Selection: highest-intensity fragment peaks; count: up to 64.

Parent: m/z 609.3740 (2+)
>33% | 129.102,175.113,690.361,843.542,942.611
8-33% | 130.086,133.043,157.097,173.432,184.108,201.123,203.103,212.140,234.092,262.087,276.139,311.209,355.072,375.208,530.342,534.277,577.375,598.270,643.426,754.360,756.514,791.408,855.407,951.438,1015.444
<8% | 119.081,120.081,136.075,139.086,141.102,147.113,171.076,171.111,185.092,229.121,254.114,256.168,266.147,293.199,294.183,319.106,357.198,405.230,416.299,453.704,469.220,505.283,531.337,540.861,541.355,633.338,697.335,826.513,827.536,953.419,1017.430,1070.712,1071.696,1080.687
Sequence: M(ox)KVSLLNLKR
ID confidence: high
Modifications: oxidation on M1
Chemical formula: C53H100N16O14S
Theoretical neutral mass: 1216.7326 Da
Precursor error: +0.7 ppm
Cleavages seen: 7 of 9
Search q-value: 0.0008
Source protein: DegT/DnrJ/EryC1/StrS aminotransferase family protein (degT, D5RFH1)
Residues: 8-17
Taxon: Fusobacterium nucleatum
Ions assigned: y7 843.542 | y8 942.611 | b2-64 212.140 | b2 276.139 | b3 375.208 | y5 643.426 | y6 756.514 | b3-64 311.209 | precursor-64(2+) 577.375 | y4 530.342 | y9 1070.712 | y7-17 826.513 | y3 416.299 | b3-18 357.198

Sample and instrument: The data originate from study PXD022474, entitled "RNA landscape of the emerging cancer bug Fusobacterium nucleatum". The sample analysed here came from Fusobacterium nucleatum subsp. nucleatum ATCC 23726. Proteins alkylated, acetone precipitated and trypsin digested; peptides desalted and analysed by nano LC-MS/MS on an Orbitrap Fusion with PicoView ion source. Experimental condition: strain: ATCC 23726. Cleaved with trypsin. Fragment spectra were generated by HCD and measured on Orbitrap Fusion.